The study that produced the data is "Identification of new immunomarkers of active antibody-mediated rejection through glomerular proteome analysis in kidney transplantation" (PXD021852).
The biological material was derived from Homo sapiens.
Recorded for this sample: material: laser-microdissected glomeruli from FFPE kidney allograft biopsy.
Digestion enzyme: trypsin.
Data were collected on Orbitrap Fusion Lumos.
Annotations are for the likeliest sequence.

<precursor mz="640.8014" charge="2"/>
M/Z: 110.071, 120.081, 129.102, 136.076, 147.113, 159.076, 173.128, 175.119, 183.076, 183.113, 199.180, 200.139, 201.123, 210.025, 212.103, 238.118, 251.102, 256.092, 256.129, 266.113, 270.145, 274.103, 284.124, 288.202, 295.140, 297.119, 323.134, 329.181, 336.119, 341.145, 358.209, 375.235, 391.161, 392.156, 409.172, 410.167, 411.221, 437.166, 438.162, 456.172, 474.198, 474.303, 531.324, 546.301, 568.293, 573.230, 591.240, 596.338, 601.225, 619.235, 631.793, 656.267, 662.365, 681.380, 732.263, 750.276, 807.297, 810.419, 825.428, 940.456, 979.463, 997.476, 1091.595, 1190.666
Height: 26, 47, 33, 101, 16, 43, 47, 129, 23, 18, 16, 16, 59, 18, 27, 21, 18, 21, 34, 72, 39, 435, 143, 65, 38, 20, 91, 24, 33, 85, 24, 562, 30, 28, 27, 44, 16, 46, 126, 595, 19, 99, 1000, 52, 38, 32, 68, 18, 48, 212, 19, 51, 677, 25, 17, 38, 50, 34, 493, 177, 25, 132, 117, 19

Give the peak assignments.
531.324 [y5]; 662.365 [y6]; 456.172 [b5]; 375.235 [y3]; 825.428 [y7]; 274.103 [internal TGD]; 619.235 [b6]; 940.456 [y8]; 284.124 [b3]; 997.476 [y9]; 175.119 [y1]; 438.162 [b5-H2O]; 136.076 [imm. Y]; 474.303 [y4]; 323.134 [b4-H2O]; 341.145 [b4]; 266.113 [b3-H2O]; 591.240 [a6]; 288.202 [y2]; 201.123 [internal SL]; 807.297 [b8]; 601.225 [b6-H2O]; 173.128 [internal SL-CO]; 437.166 [internal TGDY]; 159.076 [internal TG]; 750.276 [b7]; 256.129 [a3]; 336.119 [internal GDY]; 979.463 [y9-H2O]; 358.209 [y3-NH3]; 183.076 [b2]; 256.092 [internal TGD-H2O]; 631.793 [precursor-H2O 2+]; 183.113 [internal SL-H2O]; 732.263 [b7-H2O]

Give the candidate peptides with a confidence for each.
[Gln->pyro-Glu]-QATGDYMGVSLR - confident, 99%

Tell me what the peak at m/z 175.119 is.
At m/z 175.119 the ion is y1, which denotes the last residue (R), charge 1+.

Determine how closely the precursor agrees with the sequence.
Referenced to the computed m/z of 640.8006, the error is +1.2 ppm.

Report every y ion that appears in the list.
y1, y2, y3, y4, y5, y6, y7, y8 and y9.

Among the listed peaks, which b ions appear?
b2, b3, b4, b5, b6, b7 and b8.